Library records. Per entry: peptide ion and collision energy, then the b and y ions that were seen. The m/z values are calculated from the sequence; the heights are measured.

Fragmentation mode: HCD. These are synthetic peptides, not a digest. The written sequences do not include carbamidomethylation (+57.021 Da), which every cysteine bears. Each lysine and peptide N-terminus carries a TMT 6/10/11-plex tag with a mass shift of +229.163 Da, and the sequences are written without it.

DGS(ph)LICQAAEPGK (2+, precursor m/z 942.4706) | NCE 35
345.197 | 17 [b(1)]
376.276 | 33 [y(1)]
402.219 | 9 [b(2)]
433.297 | 6 [y(2)]
530.350 | 100 [y(3)]
569.217 | 1 [b(3)]
659.393 | 12 [y(4)]
730.430 | 16 [y(5)]
795.385 | 5 [b(5)]
801.467 | 13 [y(6)]
929.525 | 4 [y(7)]
1083.474 | 2 [b(7)]
1089.556 | 10 [y(8)]
1202.640 | 3 [y(9)]
1225.549 | 1 [b(9)]
1315.724 | 2 [y(10)]
1354.591 | 2 [b(10)]

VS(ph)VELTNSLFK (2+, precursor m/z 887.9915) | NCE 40
329.239 | 44 [b(1)]
376.276 | 100 [y(1)]
496.237 | 5 [b(2)]
523.344 | 48 [y(2)]
636.428 | 14 [y(3)]
723.460 | 20 [y(4)]
724.348 | 5 [b(4)]
837.503 | 16 [y(5)]
938.551 | 18 [y(6)]
1051.635 | 11 [y(7)]
1180.677 | 9 [y(8)]
1279.746 | 5 [y(9)]

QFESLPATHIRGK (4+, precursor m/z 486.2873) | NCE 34
120.081 | 3 [imm(F)]
351.745 | 1 [y(4)^2]
358.229 | 8 [b(1)]
370.231 | 16 [y(8)^3]
376.276 | 5 [y(1)]
420.274 | 3 [y(5)^2]
433.297 | 2 [y(2)]
470.798 | 12 [y(6)^2]
505.297 | 9 [b(2)]
506.317 | 18 [y(7)^2]
554.843 | 100 [y(8)^2]
611.385 | 2 [y(9)^2]
634.340 | 10 [b(3)]
654.901 | 4 [y(10)^2]
721.372 | 20 [b(4)]
834.456 | 3 [b(5)]

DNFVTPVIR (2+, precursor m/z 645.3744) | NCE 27
175.119 | 100 [y(1)]
288.203 | 5 [y(2)]
345.197 | 52 [b(1)]
459.240 | 13 [b(2)]
484.324 | 16 [y(4)]
585.372 | 15 [y(5)]
606.308 | 24 [b(3)]
684.440 | 14 [y(6)]
705.377 | 33 [b(4)]
806.425 | 54 [b(5)]
831.509 | 11 [y(7)]
945.552 | 32 [y(8)]
1002.546 | 32 [b(7)]
1115.630 | 29 [b(8)]